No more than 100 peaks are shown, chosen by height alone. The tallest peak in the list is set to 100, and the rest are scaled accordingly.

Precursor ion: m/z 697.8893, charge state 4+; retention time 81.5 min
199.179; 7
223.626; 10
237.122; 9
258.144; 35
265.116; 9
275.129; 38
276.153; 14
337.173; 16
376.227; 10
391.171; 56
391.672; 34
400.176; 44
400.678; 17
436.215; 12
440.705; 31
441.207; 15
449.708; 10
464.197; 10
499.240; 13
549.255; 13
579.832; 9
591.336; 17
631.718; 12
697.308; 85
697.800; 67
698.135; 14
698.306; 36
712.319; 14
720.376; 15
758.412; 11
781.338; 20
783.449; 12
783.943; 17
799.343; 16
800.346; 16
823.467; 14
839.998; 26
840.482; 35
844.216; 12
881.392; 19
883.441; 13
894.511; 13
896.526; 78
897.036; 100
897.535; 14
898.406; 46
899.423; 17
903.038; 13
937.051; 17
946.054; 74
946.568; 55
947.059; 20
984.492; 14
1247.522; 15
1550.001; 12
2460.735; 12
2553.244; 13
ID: [Carbamyl]-RHPDYSVVLLLRLAKTYETTLEK [0.99]
Modifications: carbamylation on the N-terminus | Formula: C126H206N34O37 | Calculated mass: 2787.5283 Da | Precursor error: -0.1 ppm | Species: Homo sapiens | Residues whose order the peaks leave open: R1-H2, P3-D4, L11-K15, T19-L21, E22-K23
Assigned peaks:
237.122	internal-TY-CO
258.144	y2-H2O
265.116	internal-TY
275.129	b4 2+
276.153	y2
337.173	b2
391.171	b6-H2O 2+
391.672	b6-H2O 2+ isotope
400.176	b6 2+
400.678	b6 2+ isotope
440.705	b7-H2O 2+
441.207	b7-H2O 2+ isotope
449.708	b7 2+
499.240	b8 2+
549.255	b4
591.336	y5
712.319	b5
720.376	y6
781.338	b6-H2O
783.449	y13 2+
799.343	b6
800.346	b6 isotope
839.998	y14 2+
881.392	b7-NH3
883.441	y7
894.511	b15-NH3 2+
896.526	y15 2+
898.406	b7
903.038	b15 2+
937.051	y16-H2O 2+
946.054	y16 2+
984.492	y8

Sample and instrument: The biological material was derived from Homo sapiens. Digestion of the proteins employed trypsin. Which fragmentation method? HCD.